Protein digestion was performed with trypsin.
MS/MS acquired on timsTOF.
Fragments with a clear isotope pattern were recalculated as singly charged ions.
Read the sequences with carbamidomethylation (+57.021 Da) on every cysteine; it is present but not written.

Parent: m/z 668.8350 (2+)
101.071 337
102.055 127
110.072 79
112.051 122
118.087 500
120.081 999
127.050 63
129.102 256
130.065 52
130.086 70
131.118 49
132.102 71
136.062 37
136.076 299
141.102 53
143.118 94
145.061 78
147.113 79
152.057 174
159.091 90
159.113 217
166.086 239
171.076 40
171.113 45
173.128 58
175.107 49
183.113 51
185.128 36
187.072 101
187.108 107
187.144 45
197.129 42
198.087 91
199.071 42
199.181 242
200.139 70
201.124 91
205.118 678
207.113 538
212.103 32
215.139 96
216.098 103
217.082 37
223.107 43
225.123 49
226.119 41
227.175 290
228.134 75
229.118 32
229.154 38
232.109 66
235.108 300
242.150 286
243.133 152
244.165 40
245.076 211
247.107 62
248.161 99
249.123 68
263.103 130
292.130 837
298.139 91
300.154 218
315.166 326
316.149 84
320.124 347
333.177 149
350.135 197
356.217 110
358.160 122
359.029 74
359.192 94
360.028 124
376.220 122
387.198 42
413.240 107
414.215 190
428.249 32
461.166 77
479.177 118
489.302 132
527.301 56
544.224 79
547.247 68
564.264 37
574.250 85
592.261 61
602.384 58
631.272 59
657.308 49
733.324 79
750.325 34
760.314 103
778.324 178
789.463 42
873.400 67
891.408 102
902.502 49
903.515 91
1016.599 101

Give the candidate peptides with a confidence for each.
1. SFDELGEIIQSV - very strong, 99%

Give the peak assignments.
101.071 Imm-Q; 102.055 Imm-E; 118.087 y1; 120.081 Imm-F; 187.108 y2-H2O; 205.118 y2; 207.113 a2; 235.108 b2; 300.154 internal ELG; 315.166 y3-H2O; 316.149 y3-NH3; 333.177 y3; 350.135 b3; 356.217 internal EII; 358.160 internal DEL; 413.240 internal LGEI; 428.249 y4-H2O; 461.166 b4-H2O; 479.177 b4; 564.264 a5; 574.250 b5-H2O; 592.261 b5; 631.272 b6-H2O; 750.325 a7; 760.314 b7-H2O; 778.324 b7; 873.400 b8-H2O; 891.408 b8